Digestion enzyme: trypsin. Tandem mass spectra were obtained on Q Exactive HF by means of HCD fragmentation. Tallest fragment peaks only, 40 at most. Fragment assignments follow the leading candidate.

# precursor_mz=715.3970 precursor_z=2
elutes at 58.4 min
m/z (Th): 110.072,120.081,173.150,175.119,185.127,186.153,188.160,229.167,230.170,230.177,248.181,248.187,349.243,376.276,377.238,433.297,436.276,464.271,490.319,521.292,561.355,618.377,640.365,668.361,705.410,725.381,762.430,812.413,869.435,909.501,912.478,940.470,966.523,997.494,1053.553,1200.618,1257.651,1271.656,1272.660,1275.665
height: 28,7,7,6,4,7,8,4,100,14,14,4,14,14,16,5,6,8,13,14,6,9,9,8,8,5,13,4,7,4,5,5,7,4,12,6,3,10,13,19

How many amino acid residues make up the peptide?
A total of 11 residues.

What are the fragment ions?
376.276 (y1), 433.297 (y2), 490.319 (y3), 561.355 (y4), 618.377 (y5), 705.410 (y6), 762.430 (y7), 909.501 (y8), 966.523 (y9), 1053.553 (y10), 377.238 (b1), 464.271 (b2), 521.292 (b3), 668.361 (b4), 725.381 (b5), 812.413 (b6), 869.435 (b7), 940.470 (b8), 997.494 (b9), 349.243 (a1), 436.276 (a2), 640.365 (a4), 912.478 (a8), 120.081 (imm. F), 230.170 (tag ion)

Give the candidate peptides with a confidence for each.
(+229.16)-FSGFGSGAGGK(+229.16) 99%

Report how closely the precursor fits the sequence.
The theoretical m/z is 715.3956, which gives an error of +1.9 ppm.

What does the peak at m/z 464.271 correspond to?
m/z 464.271 is labelled b2, which refers to the first 2 residues (FS), charge 1+.

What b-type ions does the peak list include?
b1, b2, b3, b4, b5, b6, b7, b8 and b9.